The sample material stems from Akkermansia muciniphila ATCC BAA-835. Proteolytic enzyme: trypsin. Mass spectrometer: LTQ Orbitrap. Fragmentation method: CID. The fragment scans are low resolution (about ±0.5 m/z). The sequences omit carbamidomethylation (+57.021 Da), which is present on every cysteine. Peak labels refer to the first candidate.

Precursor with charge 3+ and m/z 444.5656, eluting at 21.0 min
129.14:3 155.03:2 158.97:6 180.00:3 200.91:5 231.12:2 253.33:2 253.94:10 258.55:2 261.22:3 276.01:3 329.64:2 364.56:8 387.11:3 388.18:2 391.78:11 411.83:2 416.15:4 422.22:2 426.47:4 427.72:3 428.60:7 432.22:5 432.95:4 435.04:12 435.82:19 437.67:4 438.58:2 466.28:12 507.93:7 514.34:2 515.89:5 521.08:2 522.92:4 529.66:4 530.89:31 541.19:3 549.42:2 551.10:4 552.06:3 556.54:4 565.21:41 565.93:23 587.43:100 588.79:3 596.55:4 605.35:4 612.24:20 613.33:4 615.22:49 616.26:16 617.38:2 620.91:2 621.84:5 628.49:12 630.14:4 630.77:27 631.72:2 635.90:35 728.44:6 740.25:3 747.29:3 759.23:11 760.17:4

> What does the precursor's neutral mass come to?
1330.675 Da, where the mass equals 3 times (m/z − 1.00728).

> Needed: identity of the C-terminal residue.
K = lysine.

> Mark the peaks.
587.43: y10^2
530.89: y9^2
630.77: y11^2
466.28: y8^2
158.97: b2
432.22: y3
747.29: y6

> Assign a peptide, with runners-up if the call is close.
ASLEAIAEDREK
Posterior probability: 0.99

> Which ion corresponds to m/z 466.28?
The ion y8^2 accounts for m/z 466.28: the last 8 residues (AIAEDREK), charge 2+.

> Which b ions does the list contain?
b2.